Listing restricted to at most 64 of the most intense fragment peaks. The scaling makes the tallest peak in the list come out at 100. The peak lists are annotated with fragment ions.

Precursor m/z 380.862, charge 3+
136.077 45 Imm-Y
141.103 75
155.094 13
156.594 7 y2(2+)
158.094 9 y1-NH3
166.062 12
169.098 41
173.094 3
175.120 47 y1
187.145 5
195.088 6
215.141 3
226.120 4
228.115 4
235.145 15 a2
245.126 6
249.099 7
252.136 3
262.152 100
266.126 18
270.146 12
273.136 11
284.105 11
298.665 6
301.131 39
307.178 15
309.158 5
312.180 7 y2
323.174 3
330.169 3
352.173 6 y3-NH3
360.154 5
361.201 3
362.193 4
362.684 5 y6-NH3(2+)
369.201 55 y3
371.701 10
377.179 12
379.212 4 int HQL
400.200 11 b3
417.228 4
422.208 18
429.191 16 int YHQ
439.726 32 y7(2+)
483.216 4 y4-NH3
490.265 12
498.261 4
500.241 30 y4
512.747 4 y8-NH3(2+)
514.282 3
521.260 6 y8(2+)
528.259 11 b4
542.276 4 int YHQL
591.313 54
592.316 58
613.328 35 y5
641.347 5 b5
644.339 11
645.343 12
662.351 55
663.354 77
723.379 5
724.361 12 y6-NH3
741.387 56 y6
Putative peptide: VYHQLMGHR (confidence 99%)
PTMs: none; Elemental formula: C50H77N17O12S; Theoretical neutral mass: 1139.5658 Da; Bond coverage: 8 of 8; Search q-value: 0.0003; Precursor neutral mass: 1139.564 Da

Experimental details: Enzyme: trypsin. Mass spectrometer Orbitrap Exploris 480, fragmentation HCD.